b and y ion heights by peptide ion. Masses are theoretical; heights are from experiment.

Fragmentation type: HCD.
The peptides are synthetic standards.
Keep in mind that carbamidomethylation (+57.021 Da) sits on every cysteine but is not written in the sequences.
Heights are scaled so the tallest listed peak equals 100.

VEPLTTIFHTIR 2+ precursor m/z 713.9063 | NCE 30
	175.119;7 y1
	229.118;14 b2
	326.171;1 b3
	389.251;4 y3
	494.782;8 y8 2+
	526.310;9 y4
	551.324;5 y9 2+
	599.851;100 y10 2+
	664.372;3 y11 2+
	673.378;20 y5
	786.462;10 y6
	887.510;16 y7
	988.557;29 y8
	1101.641;7 y9
	1198.694;26 y10

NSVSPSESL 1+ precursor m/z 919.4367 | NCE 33
	132.102;5 y1
	202.082;17 b2
	219.134;14 y2
	301.151;25 b3
	348.177;6 y3
	388.183;14 b4
	435.209;7 y4
	485.235;1 b5
	532.261;100 y5
	572.267;1 b6
	619.293;27 y6
	701.310;1 b7
	788.342;1 b8

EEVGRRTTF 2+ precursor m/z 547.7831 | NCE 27
	166.086;23 y1
	259.092;15 b2
	267.134;11 y2
	364.196;8 b6 2+
	414.720;14 b7 2+
	418.741;100 y7 2+
	465.244;40 b8 2+
	483.262;53 y8 2+

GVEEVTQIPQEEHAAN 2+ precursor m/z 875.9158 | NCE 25
	133.061;1 y1
	157.097;4 b2
	204.098;1 y2
	275.135;1 y3
	286.140;5 b3
	412.194;5 y4
	415.182;18 b4
	448.199;1 y8 2+
	504.741;1 y9 2+
	514.251;15 b5
	541.237;3 y5
	568.770;1 y10 2+
	615.298;8 b6
	619.294;1 y11 2+
	668.828;1 y12 2+
	670.279;3 y6
	733.350;1 y13 2+
	743.357;12 b7
	774.370;1 b14 2+
	797.871;1 y14 2+
	798.338;2 y7
	809.889;1 b15 2+
	856.441;26 b8
	895.390;100 y8
	953.494;1 b9
	1008.474;18 y9
	1081.552;1 b10
	1136.533;6 y10
	1210.595;1 b11
	1237.581;18 y11
	1336.649;3 y12
	1465.692;1 y13
	1476.697;1 b13
	1594.734;1 y14

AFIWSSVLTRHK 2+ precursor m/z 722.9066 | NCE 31
	147.113;32 y1
	219.113;81 b2
	284.172;7 y2
	332.197;39 b3
	440.273;8 y3
	518.276;14 b4
	541.320;20 y4
	557.312;41 y9 2+
	613.854;28 y10 2+
	654.405;30 y5
	687.388;9 y11 2+
	753.473;19 y6
	840.505;44 y7
	927.537;100 y8
	1113.616;68 y9
	1161.641;8 b10
	1226.700;8 y10

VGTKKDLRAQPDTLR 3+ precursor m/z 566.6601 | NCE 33
	157.097;5 b2
	175.119;20 y1
	389.251;16 y3
	478.767;3 y8 2+
	535.309;100 y9 2+
	549.325;3 b10 2+
	592.823;20 y10 2+
	601.330;7 y5
	629.362;15 b6
	655.365;5 b12 2+
	656.870;42 y11 2+
	720.918;16 y12 2+
	729.389;2 y6
	762.431;2 b14 2+
	771.442;9 y13 2+
	799.952;19 y14 2+

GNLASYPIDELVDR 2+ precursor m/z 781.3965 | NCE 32
	172.072;35 b2
	175.119;16 y1
	285.156;34 b3
	290.146;3 y2
	356.193;5 b4
	389.214;4 y3
	430.230;1 y7 2+
	443.225;3 b5
	478.756;9 y8 2+
	502.298;6 y4
	560.288;4 y9 2+
	606.288;3 b6
	631.341;16 y5
	746.368;7 y6
	859.452;4 y7
	956.505;100 y8
	1119.568;20 y9
	1206.600;38 y10
	1277.637;17 y11
	1390.721;1 y12

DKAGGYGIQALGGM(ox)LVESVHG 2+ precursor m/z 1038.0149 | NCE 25
	213.098;67 y2
	312.167;9 y3
	315.166;7 b3
	399.199;20 y4
	528.241;25 y5
	592.273;24 b6
	627.310;16 y6
	649.294;6 b7
	762.378;32 b8
	882.435;17 b18 2+
	890.437;21 b9
	916.454;28 y19 2+
	944.451;18 y9
	961.474;14 b10
	980.501;40 y20 2+
	1000.499;100 b20 2+
	1001.472;38 y10
	1074.558;23 b11
	1114.556;14 y11
	1185.593;21 y12
	1313.652;15 y13

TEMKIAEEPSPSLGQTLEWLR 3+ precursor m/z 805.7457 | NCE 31
	175.119;27 y1
	231.098;35 b2
	288.203;16 y2
	362.138;10 b3
	466.723;4 b8 2+
	474.282;33 y3
	490.233;10 b4
	515.250;6 b9 2+
	558.314;2 y9 2+
	558.766;2 b10 2+
	603.317;51 b5
	603.325;51 y4
	607.292;3 b11 2+
	650.356;85 y11 2+
	674.354;16 b6
	693.872;3 y12 2+
	716.409;31 y5
	742.399;13 y13 2+
	803.397;17 b7
	806.920;7 y14 2+
	817.457;48 y6
	850.414;3 b16 2+
	932.439;44 b8
	945.515;25 y7
	1002.537;100 y8
	1029.492;3 b9
	1093.070;2 y19 2+
	1115.621;22 y9
	1116.524;29 b10
	1202.653;22 y10
	1299.706;34 y11
	1386.738;5 y12
	1470.714;2 b14
	1483.790;4 y13

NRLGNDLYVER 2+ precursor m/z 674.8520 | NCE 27
	175.119;53 y1
	271.151;11 b2
	617.831;5 y10 2+
	670.327;100 b6
	679.377;92 y5
	783.411;11 b7
	794.404;6 y6
	908.447;6 y7
	946.474;25 b8
	965.469;22 y8
	1045.542;19 b9
	1078.553;36 y9
	1174.585;38 b10